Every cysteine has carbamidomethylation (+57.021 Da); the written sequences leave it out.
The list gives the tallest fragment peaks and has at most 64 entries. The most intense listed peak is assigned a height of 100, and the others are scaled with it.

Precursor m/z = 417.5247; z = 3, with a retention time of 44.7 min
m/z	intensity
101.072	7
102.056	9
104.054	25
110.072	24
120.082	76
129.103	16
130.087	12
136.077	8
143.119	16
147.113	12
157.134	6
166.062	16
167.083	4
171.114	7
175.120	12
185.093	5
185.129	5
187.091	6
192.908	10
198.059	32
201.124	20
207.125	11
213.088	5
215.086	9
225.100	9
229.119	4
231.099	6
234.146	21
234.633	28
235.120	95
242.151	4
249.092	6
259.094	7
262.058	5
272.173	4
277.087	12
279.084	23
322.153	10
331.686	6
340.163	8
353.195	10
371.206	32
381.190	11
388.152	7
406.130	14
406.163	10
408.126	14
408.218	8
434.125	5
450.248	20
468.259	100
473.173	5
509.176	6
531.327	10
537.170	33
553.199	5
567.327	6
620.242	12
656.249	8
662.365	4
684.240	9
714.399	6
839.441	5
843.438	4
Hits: {"M[+15.9949]MEEFVPHSK": "60%", "MM[+15.9949]EEFVPHSK": "40%"}
Localization is not certain.
Fragment annotation, assuming the first:
147.113  y1+
234.146  y2+
371.206  y3+
468.259  y4+
234.633  y4++
567.327  y5+
714.399  y6+
843.438  y7+
279.084  b2+
408.126  b3+
537.170  b4+
684.240  b5+
129.103  y1-H2O+
130.087  y1-NH3+
353.195  y3-H2O+
450.248  y4-H2O+
215.086  b2-CH4SO+
473.173  b4-CH4SO+
620.242  b5-CH4SO+
509.176  a4+
656.249  a5+
207.125  internal PH-CO
225.100  internal HS
231.099  internal EE-CO
235.120  internal PH
259.094  internal EE
322.153  internal PHS
388.152  internal EEF-H2O
406.163  internal EEF
102.056  imm. E
104.054  imm. M
110.072  imm. H
120.082  imm. F

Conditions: Sample organism: Homo sapiens. Recorded for this sample: material: saliva; clinical group: healthy. enzyme=trypsin. Acquired with HCD fragmentation.